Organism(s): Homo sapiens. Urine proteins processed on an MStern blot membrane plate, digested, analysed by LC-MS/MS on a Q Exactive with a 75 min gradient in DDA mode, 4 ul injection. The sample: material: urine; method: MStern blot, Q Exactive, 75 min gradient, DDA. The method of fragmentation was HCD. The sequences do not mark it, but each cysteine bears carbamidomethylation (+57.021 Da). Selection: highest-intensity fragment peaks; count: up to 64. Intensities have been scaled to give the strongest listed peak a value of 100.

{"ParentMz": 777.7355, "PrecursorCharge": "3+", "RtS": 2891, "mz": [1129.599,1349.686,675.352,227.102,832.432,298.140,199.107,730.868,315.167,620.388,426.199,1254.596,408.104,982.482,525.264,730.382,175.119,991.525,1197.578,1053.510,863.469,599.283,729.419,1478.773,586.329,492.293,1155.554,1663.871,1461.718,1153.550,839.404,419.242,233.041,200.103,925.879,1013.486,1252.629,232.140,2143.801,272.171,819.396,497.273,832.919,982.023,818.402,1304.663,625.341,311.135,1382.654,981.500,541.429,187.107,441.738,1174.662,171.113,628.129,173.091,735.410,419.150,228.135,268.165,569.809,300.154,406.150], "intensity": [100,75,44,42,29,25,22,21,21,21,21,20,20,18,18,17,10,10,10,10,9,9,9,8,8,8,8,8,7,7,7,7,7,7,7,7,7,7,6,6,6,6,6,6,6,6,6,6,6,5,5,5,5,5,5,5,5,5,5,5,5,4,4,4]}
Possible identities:
1. AAPEAQVSVQPNFQQDKFLGR as its M+1 isotope (90%)
Mods: none | Formula: C103H160N30O32 | Share of listed intensity explained: 44% | Bond coverage: 11 of 20 | Protein: Prostaglandin-H2 D-isomerase (PTGDS, P41222) | Taxon: Homo sapiens | Neutral mass: 2330.185 Da (M+1 peak) | Stretches of unproven order: A1-V7, S8-Q10, F18-L19
Peaks accounted for: 1349.686 is y11, 675.352 is y11^2+, 832.432 is y14^2+, 298.140 is APE internal, 730.868 is y12-17^2+, 315.167 is QVS internal, 620.388 is y5, 426.199 is PEAQ internal, 525.264 is PEAQV internal, 730.382 is y12-18^2+, 175.119 is y1, 991.525 is y8, 863.469 is y7, 492.293 is y4, 1663.871 is y14, 1252.629 is y10, 232.140 is y2, 981.500 is b10, 735.410 is y6, 569.809 is y9^2+